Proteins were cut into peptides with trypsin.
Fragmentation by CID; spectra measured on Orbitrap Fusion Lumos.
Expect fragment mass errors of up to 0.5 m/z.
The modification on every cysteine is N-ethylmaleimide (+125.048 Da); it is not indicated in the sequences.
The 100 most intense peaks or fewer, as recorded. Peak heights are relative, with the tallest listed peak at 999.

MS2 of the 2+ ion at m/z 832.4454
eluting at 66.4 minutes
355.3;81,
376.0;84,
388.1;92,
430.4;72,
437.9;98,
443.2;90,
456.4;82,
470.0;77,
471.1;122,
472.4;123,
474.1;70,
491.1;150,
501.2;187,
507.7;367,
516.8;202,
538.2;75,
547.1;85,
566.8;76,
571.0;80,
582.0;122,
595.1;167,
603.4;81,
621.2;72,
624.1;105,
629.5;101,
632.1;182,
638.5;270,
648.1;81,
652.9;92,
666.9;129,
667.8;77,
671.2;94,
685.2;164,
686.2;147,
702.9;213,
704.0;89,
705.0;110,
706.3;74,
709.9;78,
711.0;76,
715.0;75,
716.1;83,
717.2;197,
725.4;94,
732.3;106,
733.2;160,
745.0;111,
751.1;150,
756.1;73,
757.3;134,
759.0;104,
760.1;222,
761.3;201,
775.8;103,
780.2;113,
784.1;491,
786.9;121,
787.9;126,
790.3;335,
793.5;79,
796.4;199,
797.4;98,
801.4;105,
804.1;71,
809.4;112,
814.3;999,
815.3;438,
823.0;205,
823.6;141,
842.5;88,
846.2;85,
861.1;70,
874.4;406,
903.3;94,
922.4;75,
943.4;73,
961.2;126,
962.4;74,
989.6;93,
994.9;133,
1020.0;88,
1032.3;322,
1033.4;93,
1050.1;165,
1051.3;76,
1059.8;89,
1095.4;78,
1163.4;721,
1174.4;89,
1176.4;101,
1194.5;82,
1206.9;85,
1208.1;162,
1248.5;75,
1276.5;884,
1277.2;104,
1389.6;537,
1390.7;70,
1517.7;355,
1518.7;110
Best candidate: RYSPQEISAMILQK 99%
Modifications: none
Matched intensity: 35%
Bond coverage: 8 of 13
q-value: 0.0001
Observed mass: 1662.876 Da
Order not shown by the fragments: R1-Q5, A9-M10
Fragment ions: 388.1 is y3, 501.2 is y4, 790.3 is y7, 903.3 is y8, 632.1 is b5, 874.4 is b7, 961.2 is b8, 1163.4 is b10, 1276.5 is b11, 1389.6 is b12, 1517.7 is b13, 685.2 is y6-H2O, 943.4 is b8-H2O, 733.2 is a6, 1248.5 is a11, 507.7 is y9-H2O²⁺ or b9-H2O²⁺, 516.8 is y9²⁺ or b9²⁺, 1032.3 is y9 or b9, 962.4 is b8 iso1, 1390.7 is b12 iso1, 1518.7 is b13 iso1